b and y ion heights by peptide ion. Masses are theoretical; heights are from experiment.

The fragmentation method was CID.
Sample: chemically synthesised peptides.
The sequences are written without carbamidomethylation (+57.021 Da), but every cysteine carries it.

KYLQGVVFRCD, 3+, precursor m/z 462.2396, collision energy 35
134.04 <1> y1
203.13 <1> b3++
267.16 <2> b4++
292.17 <1> b2
294.08 <6> y2
295.67 <4> b5++
299.13 <25> y4++
345.20 <81> b6++
348.66 <87> y5++
394.74 <60> b7++
398.19 <3> y6++
405.25 <4> b3
426.71 <4> y7++
450.18 <21> y3
468.27 <2> b8++
490.73 <2> y8++
533.31 <9> b4
546.32 <15> b9++
547.28 <3> y9++
590.33 <32> b5
597.24 <100> y4
626.34 <19> b10++
628.81 <4> y10++
689.40 <62> b6
696.31 <97> y5
788.47 <12> b7
795.38 <1> y6
852.40 <1> y7
1256.61 <1> y10

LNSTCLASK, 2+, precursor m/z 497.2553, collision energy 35
147.11 <2> y1
228.13 <35> b2
234.14 <12> y2
305.18 <24> y3
315.17 <5> b3
340.18 <1> y6++
383.69 <1> y7++
416.21 <2> b4
418.27 <10> y4
440.71 <5> y8++
576.24 <1> b5
578.30 <18> y5
679.34 <15> y6
689.33 <6> b6
760.37 <4> b7
766.38 <100> y7
847.40 <2> b8
880.42 <13> y8

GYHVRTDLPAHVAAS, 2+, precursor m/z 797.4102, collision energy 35
347.19 <1> y4
358.15 <1> b3
383.22 <1> y8++
415.20 <1> b7++
457.22 <1> b4
471.74 <1> b8++
484.25 <3> y5
491.25 <1> y10++
520.27 <1> b9++
555.29 <1> y6
555.79 <1> b10++
569.30 <1> y11++
613.32 <2> b5
618.84 <1> y12++
624.32 <30> b11++
652.34 <17> y7
673.85 <41> b12++
687.37 <4> y13++
709.37 <89> b13++
714.37 <1> b6
744.89 <100> b14++
765.43 <12> y8
829.40 <21> b7
880.45 <1> y9
942.48 <32> b8
981.50 <1> y10
1039.53 <1> b9
1110.57 <12> b10
1137.60 <2> y11
1236.67 <2> y12
1247.63 <4> b11
1346.70 <1> b12
1373.73 <1> y13
1417.73 <1> b13

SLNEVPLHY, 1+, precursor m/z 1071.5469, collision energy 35
315.17 <1> b3
319.14 <13> y2
432.22 <2> y3
444.21 <2> b4
529.28 <100> y4
543.28 <5> b5
628.35 <13> y5
640.33 <2> b6
753.41 <4> b7
757.39 <2> y6
871.43 <7> y7
890.47 <66> b8
984.51 <1> y8

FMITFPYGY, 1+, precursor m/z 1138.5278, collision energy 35
392.20 <1> b3
402.17 <2> y3
493.25 <1> b4
499.22 <100> y4
640.32 <17> b5
646.29 <23> y5
737.37 <2> b6
747.33 <17> y6
860.42 <7> y7
900.43 <6> b7
957.45 <16> b8
991.46 <1> y8

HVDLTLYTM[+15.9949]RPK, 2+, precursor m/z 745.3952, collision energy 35
237.13 <34> b2
244.17 <6> y2
340.19 <2> b6++
352.16 <23> b3
400.27 <8> y3
406.21 <3> y6++
462.75 <3> y7++
465.25 <24> b4
472.25 <2> b8++
513.28 <4> y8++
547.30 <9> y4
566.29 <22> b5
569.82 <7> y9++
623.82 <29> b10++
627.33 <30> y10++
648.35 <30> y5
672.34 <6> b11++
676.87 <24> y11++
679.38 <34> b6
811.41 <54> y6
842.44 <24> b7
924.50 <38> y7
943.49 <12> b8
1025.54 <44> y8
1090.52 <6> b9
1138.63 <33> y9
1246.62 <16> b10
1253.66 <100> y10
1343.68 <1> b11
1352.72 <11> y11

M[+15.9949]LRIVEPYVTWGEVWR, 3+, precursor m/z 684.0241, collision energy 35
261.13 <6> b2
265.66 <1> b4++
295.16 <1> y4++
315.19 <1> b5++
323.67 <1> y5++
361.20 <19> y2
379.72 <1> b6++
416.71 <11> y6++
417.23 <11> b3
428.24 <8> b7++
460.27 <14> y3
467.23 <16> y7++
509.77 <7> b8++
516.77 <18> y8++
530.31 <3> b4
559.31 <65> b9++
589.31 <21> y4
598.30 <6> y9++
609.83 <60> b10++
629.38 <8> b5
646.33 <100> y5
702.87 <19> b11++
711.35 <1> y11++
731.38 <26> b12++
758.42 <17> b6
795.90 <18> b13++
817.42 <3> y13++
832.41 <31> y6
845.44 <52> b14++
855.48 <3> b7
895.47 <3> y14++
933.46 <34> y7
938.48 <29> b15++
952.01 <3> y15++
1018.54 <15> b8
1032.53 <6> y8
1117.61 <14> b9
1195.59 <1> y9
1218.66 <6> b10
1292.64 <1> y10

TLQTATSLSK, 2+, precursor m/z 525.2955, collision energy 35
147.11 <1> y1
215.14 <29> b2
234.14 <5> y2
268.16 <1> y5++
303.68 <1> y6++
343.20 <10> b3
347.23 <3> y3
354.20 <1> y7++
418.23 <73> y8++
434.26 <12> y4
444.25 <7> b4
474.77 <3> y9++
535.31 <21> y5
606.35 <18> y6
616.33 <4> b6
703.36 <1> b7
707.39 <58> y7
816.45 <2> b8
835.45 <100> y8
903.48 <2> b9
948.54 <1> y9

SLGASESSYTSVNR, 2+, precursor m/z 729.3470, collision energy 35
258.14 <5> b3
289.16 <11> y2
329.18 <8> b4
388.23 <8> y3
413.71 <1> y7++
416.21 <5> b5
457.22 <1> y8++
475.26 <28> y4
521.74 <1> y9++
545.26 <10> b6
565.26 <3> y10++
576.31 <36> y5
600.78 <10> y11++
629.29 <84> y12++
632.29 <7> b7
685.83 <4> y13++
739.37 <23> y6
826.41 <34> y7
882.38 <8> b9
913.44 <100> y8
983.43 <7> b10
1042.48 <36> y9
1070.46 <3> b11
1129.51 <38> y10
1169.53 <5> b12
1200.55 <6> y11
1257.57 <15> y12
1283.57 <3> b13

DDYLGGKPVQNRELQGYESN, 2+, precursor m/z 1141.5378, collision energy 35
349.14 <1> y3
394.12 <6> b3
507.21 <3> b4
512.20 <1> y4
537.27 <1> b10++
564.23 <4> b5
569.22 <1> y5
594.29 <1> b11++
605.28 <1> y10++
621.25 <8> b6
669.31 <1> y11++
672.34 <1> b12++
697.28 <5> y6
718.84 <1> y12++
736.86 <1> b13++
749.35 <6> b7
767.37 <1> y13++
793.40 <2> b14++
810.36 <3> y7
831.42 <5> y14++
846.40 <2> b8
857.43 <16> b15++
859.93 <6> y15++
885.94 <7> b16++
888.44 <16> y16++
939.41 <1> y8
944.98 <16> y17++
945.47 <16> b9
967.47 <18> b17++
1026.51 <79> y18++
1032.00 <39> b18++
1073.53 <4> b10
1075.51 <48> b19++
1084.02 <41> y19++
1095.51 <5> y9
1187.57 <3> b11
1209.55 <11> y10
1337.61 <11> y11
1343.67 <5> b12
1436.68 <2> y12
1472.71 <7> b13
1533.73 <100> y13
1585.80 <10> b14
1661.82 <2> y14
1713.86 <6> b15
1718.85 <2> y15
1770.88 <1> b16
1775.87 <6> y16
1888.95 <1> y17
1933.94 <1> b17

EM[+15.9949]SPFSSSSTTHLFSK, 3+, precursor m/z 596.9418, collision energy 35
191.11 <1> y3++
234.14 <1> y2
247.65 <1> y4++
277.09 <1> b2
316.18 <1> y5++
364.12 <1> b3
366.71 <1> y6++
381.21 <1> y3
417.23 <1> y7++
460.75 <4> y8++
461.17 <4> b4
494.30 <1> y4
547.78 <19> y10++
591.29 <1> y11++
608.24 <1> b5
631.36 <2> y5
648.26 <1> b12++
664.83 <12> y12++
695.27 <1> b6
704.81 <3> b13++
713.35 <100> y13++
732.40 <2> y6
756.87 <70> y14++
778.34 <1> b14++
782.30 <1> b7
821.86 <1> b15++
830.39 <1> y15++
833.45 <1> y7
869.33 <1> b8
920.48 <1> y8
956.37 <1> b9
1007.52 <1> y9
1057.41 <1> b10
1094.55 <1> y10
1158.46 <1> b11
1181.58 <1> y11
1328.65 <1> y12

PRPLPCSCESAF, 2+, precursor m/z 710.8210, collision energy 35
237.12 <3> y2
254.16 <21> b2
324.16 <1> y3
351.21 <2> b3
361.19 <1> b6++
404.71 <1> b7++
453.20 <2> y4
464.30 <49> b4
484.73 <1> b8++
549.25 <24> b9++
561.35 <5> b5
592.76 <50> b10++
613.23 <8> y5
628.28 <100> b11++
662.29 <3> y11++
700.26 <2> y6
721.38 <8> b6
808.41 <7> b7
860.29 <1> y7
957.34 <47> y8
968.44 <3> b8
1070.43 <1> y9
1097.49 <15> b9
1167.48 <33> y10
1184.52 <3> b10
1255.56 <6> b11
1323.58 <1> y11

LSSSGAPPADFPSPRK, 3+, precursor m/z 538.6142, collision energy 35
200.64 <1> y3++
201.12 <7> b2
244.15 <1> y4++
288.16 <1> b3
292.68 <1> y5++
303.21 <1> y2
366.21 <5> y6++
375.19 <2> b4
400.27 <1> y3
423.73 <2> y7++
432.21 <1> b5
459.25 <1> y8++
487.30 <1> y4
503.25 <4> b6
507.77 <2> y9++
556.30 <27> y10++
584.35 <1> y5
591.82 <13> y11++
600.30 <1> b7
620.33 <30> y12++
663.84 <13> y13++
697.35 <1> b8
707.36 <100> y14++
731.42 <1> y6
734.36 <1> b15++
750.88 <15> y15++
768.39 <1> b9
846.45 <1> y7
883.42 <1> b10
917.48 <1> y8
1014.54 <1> y9
1030.48 <1> b11
1111.59 <1> y10
1239.65 <1> y12